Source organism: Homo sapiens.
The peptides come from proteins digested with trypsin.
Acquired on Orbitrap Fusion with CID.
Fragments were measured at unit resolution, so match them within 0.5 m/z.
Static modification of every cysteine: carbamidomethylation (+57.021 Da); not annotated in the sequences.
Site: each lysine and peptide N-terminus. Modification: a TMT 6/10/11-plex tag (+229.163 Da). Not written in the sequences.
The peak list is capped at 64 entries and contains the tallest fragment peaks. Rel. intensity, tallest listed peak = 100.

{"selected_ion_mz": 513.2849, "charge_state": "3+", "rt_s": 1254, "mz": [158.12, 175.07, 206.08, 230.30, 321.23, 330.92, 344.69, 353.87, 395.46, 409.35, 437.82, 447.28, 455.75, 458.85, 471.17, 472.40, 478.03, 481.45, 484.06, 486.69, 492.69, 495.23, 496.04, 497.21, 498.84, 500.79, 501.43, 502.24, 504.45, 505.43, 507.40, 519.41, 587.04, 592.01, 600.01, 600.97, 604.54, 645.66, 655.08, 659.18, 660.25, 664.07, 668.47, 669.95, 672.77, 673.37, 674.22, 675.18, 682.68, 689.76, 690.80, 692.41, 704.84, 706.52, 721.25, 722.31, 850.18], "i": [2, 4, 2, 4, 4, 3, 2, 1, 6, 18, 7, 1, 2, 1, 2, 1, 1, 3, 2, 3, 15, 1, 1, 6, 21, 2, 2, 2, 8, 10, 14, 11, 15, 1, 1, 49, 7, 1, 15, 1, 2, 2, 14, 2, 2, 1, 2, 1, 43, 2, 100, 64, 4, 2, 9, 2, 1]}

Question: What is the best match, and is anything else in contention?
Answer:
1. TKEGYYYR (prob. 99%)

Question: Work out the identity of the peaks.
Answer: y1 = 175.07, y2-NH3 = 321.23, b3++ = 409.35, b4++ = 437.82, prec-H2O+++ = 507.40, b5++ = 519.41, b6++ = 600.97, y7++ = 604.54, b7++ = 682.68, y5 = 721.25, y5 isotope = 722.31

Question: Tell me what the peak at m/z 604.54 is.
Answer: At m/z 604.54 the ion is y7++, which denotes the last 7 residues (KEGYYYR), charge 2+.

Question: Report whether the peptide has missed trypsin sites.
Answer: 1, C-terminal to K2.

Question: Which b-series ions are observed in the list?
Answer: b3, b4, b5, b6 and b7.